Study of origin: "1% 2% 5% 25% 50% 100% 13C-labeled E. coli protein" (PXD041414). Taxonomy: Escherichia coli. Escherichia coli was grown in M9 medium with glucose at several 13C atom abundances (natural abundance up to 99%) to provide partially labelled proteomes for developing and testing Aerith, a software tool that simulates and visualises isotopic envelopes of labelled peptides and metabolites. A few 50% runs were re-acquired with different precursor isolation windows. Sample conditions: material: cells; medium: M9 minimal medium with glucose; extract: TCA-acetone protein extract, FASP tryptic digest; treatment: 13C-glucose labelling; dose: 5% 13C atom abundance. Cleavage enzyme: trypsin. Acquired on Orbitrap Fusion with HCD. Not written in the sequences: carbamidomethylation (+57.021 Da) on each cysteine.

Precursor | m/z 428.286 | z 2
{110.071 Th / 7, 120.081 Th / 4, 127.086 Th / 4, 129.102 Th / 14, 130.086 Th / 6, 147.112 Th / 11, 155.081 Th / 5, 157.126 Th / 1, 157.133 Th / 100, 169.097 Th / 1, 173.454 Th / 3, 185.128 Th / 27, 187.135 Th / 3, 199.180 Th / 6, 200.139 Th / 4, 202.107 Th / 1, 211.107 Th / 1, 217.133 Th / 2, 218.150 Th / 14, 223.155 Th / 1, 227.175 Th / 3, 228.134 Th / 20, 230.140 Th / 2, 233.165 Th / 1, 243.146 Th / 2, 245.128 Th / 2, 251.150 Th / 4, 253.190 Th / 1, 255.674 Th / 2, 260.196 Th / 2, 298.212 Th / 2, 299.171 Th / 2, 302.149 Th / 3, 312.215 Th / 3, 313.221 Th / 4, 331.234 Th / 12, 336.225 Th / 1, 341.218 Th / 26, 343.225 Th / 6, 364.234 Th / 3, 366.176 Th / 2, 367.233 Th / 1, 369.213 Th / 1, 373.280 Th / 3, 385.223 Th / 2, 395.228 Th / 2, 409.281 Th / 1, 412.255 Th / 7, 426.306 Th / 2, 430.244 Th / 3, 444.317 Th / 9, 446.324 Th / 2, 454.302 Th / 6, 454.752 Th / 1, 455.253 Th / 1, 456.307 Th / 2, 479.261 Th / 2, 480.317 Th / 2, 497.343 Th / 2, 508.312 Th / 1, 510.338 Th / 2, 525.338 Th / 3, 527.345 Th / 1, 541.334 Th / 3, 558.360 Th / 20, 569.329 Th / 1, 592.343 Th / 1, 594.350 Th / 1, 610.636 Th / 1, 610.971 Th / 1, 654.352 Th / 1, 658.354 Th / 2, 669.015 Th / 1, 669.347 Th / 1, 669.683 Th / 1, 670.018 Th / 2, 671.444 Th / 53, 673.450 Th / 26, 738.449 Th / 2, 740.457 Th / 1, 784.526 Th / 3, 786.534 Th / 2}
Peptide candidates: {"ALLNLLAK": 0.99}
Modifications: none; Formula: C40H74N10O10; Theoretical neutral mass: 854.5589 Da; Intensity explained: 72%; Backbone bonds with an ion: 7 of 7; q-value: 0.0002; Organism: Escherichia coli; Observed mass: 854.557 Da; Order taken from the database: none
Fragment annotation:
129.102: y1-H2O
130.086: y1-NH3
147.112: y1
157.133: a2
185.128: b2
199.180: int LL-CO
200.139: y2-H2O
218.150: y2
227.175: int LL
228.134: int LN
298.212: b3
313.221: y3-H2O
331.234: y3
336.225: y6++
341.218: int LLN
395.228: b4-NH3
412.255: b4
426.306: y4-H2O
444.317: y4
454.302: int LLNL
497.343: a5
508.312: b5-NH3
525.338: b5
541.334: y5-NH3
558.360: y5
671.444: y6
784.526: y7
Another precursor seems to contribute: KGPFIDLHLLK (3+), giving y2 260.196, y3 373.280, b4 430.244, y4 510.338, b6 658.354, y6 738.449